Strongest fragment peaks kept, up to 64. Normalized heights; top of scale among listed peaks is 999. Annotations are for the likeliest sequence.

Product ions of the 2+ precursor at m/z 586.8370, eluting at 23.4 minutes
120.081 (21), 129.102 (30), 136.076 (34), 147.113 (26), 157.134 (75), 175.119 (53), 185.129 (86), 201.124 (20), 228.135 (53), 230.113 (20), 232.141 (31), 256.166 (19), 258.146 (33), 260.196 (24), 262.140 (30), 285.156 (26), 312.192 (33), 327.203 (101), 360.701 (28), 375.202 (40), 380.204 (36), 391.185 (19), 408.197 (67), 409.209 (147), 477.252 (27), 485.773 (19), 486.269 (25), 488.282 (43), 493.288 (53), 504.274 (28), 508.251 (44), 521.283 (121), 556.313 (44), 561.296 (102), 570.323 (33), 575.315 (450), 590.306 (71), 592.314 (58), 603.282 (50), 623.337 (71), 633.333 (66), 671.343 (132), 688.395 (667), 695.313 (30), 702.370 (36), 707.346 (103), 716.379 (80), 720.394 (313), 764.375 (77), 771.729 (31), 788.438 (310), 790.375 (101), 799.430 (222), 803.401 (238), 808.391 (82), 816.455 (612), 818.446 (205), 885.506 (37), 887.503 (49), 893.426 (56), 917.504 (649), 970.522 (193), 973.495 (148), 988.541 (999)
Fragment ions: y(9) (988.541), y(6) (688.395), y(8) (917.504), y(7) (816.455), y(5) (575.315), y(7)-NH3 (799.430), y(9)-H2O (970.522), b(2) (185.129), a(2) (157.134), y(1) (175.119), y(4) (488.282), y(3) (375.202), int(LS) (201.124), int(TQ) (230.113), b(3) (256.166), y(9)-H2O++ (485.773)
Assignment: ALATQLSLAER
Estimated confidence: confident
PTMs: none
Molecular formula: C50H89N15O17
Calculated monoisotopic mass: 1171.6561 Da
Matched intensity: 54%
Cleavages seen: 8 of 10
Source protein: Phosphoenolpyruvate carboxylase (PPAR00522_LOCUS3346, A0A7S0Y925)
Protein positions: 325-335
Order not shown by the fragments: A1-L2, A9-E10

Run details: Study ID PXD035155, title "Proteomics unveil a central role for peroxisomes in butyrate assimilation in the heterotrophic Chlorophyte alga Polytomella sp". Organism of origin: Polytomella sp. SAG 198.80. Conditions of this sample: strain: SAG 198.80; material: cells; medium: HAP medium with acetate (1 gC/L); time: exponential growth phase. Proteins were digested with trypsin. Tandem mass spectra were obtained on Q Exactive HF.